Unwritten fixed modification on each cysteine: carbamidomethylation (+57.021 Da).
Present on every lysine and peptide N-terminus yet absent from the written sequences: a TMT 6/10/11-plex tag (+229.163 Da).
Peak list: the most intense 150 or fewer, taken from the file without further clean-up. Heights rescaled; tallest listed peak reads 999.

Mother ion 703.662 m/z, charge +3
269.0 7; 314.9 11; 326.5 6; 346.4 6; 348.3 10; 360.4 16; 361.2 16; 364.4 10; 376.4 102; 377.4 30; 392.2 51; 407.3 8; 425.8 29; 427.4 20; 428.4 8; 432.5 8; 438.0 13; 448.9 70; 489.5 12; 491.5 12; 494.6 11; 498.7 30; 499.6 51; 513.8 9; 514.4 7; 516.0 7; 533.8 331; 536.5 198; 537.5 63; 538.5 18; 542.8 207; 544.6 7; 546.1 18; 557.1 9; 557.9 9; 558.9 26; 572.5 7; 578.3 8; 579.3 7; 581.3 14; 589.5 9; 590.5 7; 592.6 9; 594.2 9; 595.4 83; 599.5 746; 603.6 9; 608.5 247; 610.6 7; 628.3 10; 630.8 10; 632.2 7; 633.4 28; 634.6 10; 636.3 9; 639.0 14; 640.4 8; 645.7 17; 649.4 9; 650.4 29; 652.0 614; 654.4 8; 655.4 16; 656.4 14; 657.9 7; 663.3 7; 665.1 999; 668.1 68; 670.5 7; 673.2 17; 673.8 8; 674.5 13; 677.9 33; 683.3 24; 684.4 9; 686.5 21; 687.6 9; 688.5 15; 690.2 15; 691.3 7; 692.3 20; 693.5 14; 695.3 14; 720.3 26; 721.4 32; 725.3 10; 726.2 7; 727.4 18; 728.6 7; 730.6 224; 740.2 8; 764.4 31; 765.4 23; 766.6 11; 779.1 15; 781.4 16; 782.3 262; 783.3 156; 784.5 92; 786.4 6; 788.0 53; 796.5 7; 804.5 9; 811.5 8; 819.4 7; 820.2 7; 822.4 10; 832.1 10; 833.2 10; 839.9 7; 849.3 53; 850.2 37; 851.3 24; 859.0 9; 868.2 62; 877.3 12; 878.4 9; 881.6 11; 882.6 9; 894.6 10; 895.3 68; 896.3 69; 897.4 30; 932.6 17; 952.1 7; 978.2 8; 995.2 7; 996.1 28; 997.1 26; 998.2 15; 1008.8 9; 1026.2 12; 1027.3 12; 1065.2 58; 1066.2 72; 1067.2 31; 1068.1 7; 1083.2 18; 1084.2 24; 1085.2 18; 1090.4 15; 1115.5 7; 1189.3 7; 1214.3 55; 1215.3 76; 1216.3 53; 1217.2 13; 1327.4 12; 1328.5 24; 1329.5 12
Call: MACGAEFSMIMDCK (prob. 99%)
Molecular formula: C82[13C]8H147N19[15N]2O26S5; Theoretical neutral mass: 2107.9639 Da; Matched intensity: 20%; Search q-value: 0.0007; Protein's organism: Homo sapiens; Order taken from the database: M1-G4, S8-M9, M11-D12
Peak labels:
376.4	y1
536.5	y2
782.3	y4
895.3	y5
730.6	y10²⁺
720.3	b5
849.3	b6
498.7	b7²⁺
1214.3	b9
764.4	y4-H2O
377.4	y1+i
537.5	y2+i
783.3	y4+i
850.2	b6+i

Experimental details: The analysed material came from Homo sapiens. The sample: run type: fraction series; material: hiPSC-derived pancreatic endocrine cells and adult pancreatic islets (mixed in TMT pool); extract: basic pH reversed-phase peptide fraction. The proteins were cleaved with trypsin. MS instrument: Orbitrap Fusion | fragmentation: CID. Fragment tolerance: 0.5 m/z.